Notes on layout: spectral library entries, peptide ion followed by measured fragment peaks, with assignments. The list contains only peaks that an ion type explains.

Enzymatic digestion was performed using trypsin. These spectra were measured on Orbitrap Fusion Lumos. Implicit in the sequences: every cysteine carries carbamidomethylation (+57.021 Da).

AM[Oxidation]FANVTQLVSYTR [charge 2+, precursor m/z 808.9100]
[155.081, 52] "b2-CH4SO" | [175.119, 188] "y1" |
[201.124, 63] "internal VT" | [219.080, 343] "b2" |
[219.113, 41] "internal FA" | [267.114, 36] "internal M[Oxidation]F-CO" |
[276.167, 41] "y2" | [295.111, 45] "internal M[Oxidation]F" |
[302.150, 69] "b3-CH4SO" | [315.168, 86] "internal NVT" |
[333.156, 61] "internal FAN" | [343.200, 35] "internal TQL" |
[366.148, 229] "b3" | [432.222, 37] "internal FANV" |
[437.183, 41] "b4" | [439.230, 82] "y3" |
[526.262, 243] "y4" | [625.330, 176] "y5" |
[738.413, 193] "y6" | [849.449, 56] "y7-NH3" |
[866.471, 260] "y7" | [949.504, 43] "y8-H2O" |
[967.520, 1000] "y8" | [1048.580, 47] "y9-H2O" |
[1066.585, 362] "y9" | [1163.597, 54] "y10-NH3" |
[1180.630, 665] "y10" | [1234.643, 50] "y11-NH3" |
[1251.668, 431] "y11" | [1398.736, 570] "y12"
Confidence: near certain

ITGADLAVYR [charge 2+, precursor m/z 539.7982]
[136.076, 16] "imm. Y" | [159.076, 36] "internal TG" |
[175.119, 66] "y1" | [187.144, 194] "a2" |
[197.128, 23] "b2-H2O" | [215.139, 96] "b2" |
[244.093, 16] "internal GAD" | [254.150, 52] "b3-H2O" |
[272.164, 18] "b3" | [300.156, 13] "internal ADL" |
[321.156, 23] "y2-NH3" | [338.183, 36] "y2" |
[345.141, 27] "internal TGAD" | [437.251, 51] "y3" |
[440.214, 14] "b5-H2O" | [458.225, 18] "b5" |
[508.289, 149] "y4" | [621.373, 267] "y5" |
[736.401, 208] "y6" | [807.437, 100] "y7" |
[864.462, 1000] "y8" | [947.491, 49] "y9-H2O" |
[965.504, 574] "y9"
Confidence: near certain

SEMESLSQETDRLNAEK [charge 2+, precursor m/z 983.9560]
[189.087, 127] "a2" | [216.098, 41] "internal SQ" |
[217.081, 362] "b2" | [228.134, 40] "internal LN" |
[233.095, 57] "internal EM-CO" | [258.146, 70] "y2-H2O" |
[261.090, 198] "internal EM" | [330.112, 114] "b3-H2O" |
[347.191, 73] "y3" | [348.121, 246] "b3" |
[459.156, 49] "b4-H2O" | [461.231, 40] "y4" |
[477.164, 78] "b4" | [574.309, 45] "y5" |
[645.821, 97] "y11²⁺" | [730.417, 172] "y6" |
[745.869, 57] "y13²⁺" | [845.440, 50] "y7" |
[929.453, 48] "y8-NH3" | [946.488, 118] "y8" |
[1058.493, 99] "y9-NH3" | [1075.523, 199] "y9" |
[1186.565, 143] "y10-NH3" | [1203.590, 287] "y10" |
[1272.618, 73] "y11-H2O" | [1273.589, 194] "y11-NH3" |
[1290.623, 1000] "y11" | [1393.586, 81] "b12" |
[1403.697, 189] "y12" | [1472.737, 85] "y13-H2O" |
[1473.714, 169] "y13-NH3" | [1490.735, 344] "y13" |
[1619.792, 135] "y14" | [1620.732, 70] "b14"
Confidence: near certain

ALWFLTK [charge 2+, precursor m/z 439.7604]
[120.081, 36] "imm. F" | [129.102, 110] "y1-H2O" |
[130.086, 57] "y1-NH3" | [147.113, 174] "y1" |
[157.133, 1000] "a2" | [159.092, 442] "imm. W" |
[185.128, 144] "b2" | [187.144, 20] "internal LT-CO" |
[215.139, 53] "internal LT" | [230.150, 96] "y2-H2O" |
[233.165, 58] "internal FL-CO" | [248.161, 493] "y2" |
[261.160, 61] "internal FL" | [272.175, 38] "internal LW-CO" |
[300.171, 67] "internal LW" | [306.159, 385] "internal WF-CO" |
[334.155, 458] "internal WF" | [343.233, 59] "y3-H2O" |
[361.244, 388] "y3" | [362.206, 47] "internal FLT" |
[371.208, 15] "b3" | [447.238, 153] "internal LWF" |
[490.302, 47] "y4-H2O" | [508.312, 445] "y4" |
[548.287, 48] "internal WFLT" | [676.381, 37] "y5-H2O" |
[677.369, 260] "y5-NH3" | [694.391, 637] "y5" |
[807.471, 41] "y6"
Confidence: near certain

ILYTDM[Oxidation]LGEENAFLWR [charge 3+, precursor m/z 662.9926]
[175.119, 220] "y1" | [187.071, 74] "internal GE" |
[199.180, 431] "a2" | [227.175, 284] "b2" |
[233.132, 58] "internal M[Oxidation]L-CO" | [259.092, 44] "internal EE" |
[261.126, 52] "internal M[Oxidation]L" | [263.069, 67] "internal DM[Oxidation]" |
[344.172, 161] "y2-NH3" | [361.198, 377] "y2" |
[362.136, 44] "internal YTD-H2O" | [364.117, 126] "internal TDM[Oxidation]" |
[376.155, 76] "internal DM[Oxidation]L" | [380.146, 116] "internal YTD" |
[457.255, 45] "y3-NH3" | [474.282, 565] "y3" |
[477.202, 67] "internal TDM[Oxidation]L" | [493.230, 58] "internal LYTD" |
[527.182, 139] "internal YTDM[Oxidation]" | [606.314, 141] "b5" |
[621.350, 1000] "y4" | [689.350, 56] "b6-CH4SO" |
[692.388, 494] "y5" | [735.340, 118] "b6-H2O" |
[753.350, 163] "b6" | [789.408, 55] "y6-NH3" |
[806.431, 785] "y6" | [917.458, 80] "y7-H2O" |
[918.448, 204] "y7-NH3" | [923.452, 70] "b8" |
[935.472, 485] "y7" | [988.493, 90] "b9-CH4SO" |
[1047.499, 93] "y8-NH3" | [1064.515, 155] "y8" |
[1121.540, 687] "y9" | [1217.598, 61] "y10-NH3" |
[1234.622, 97] "y10"
Confidence: near certain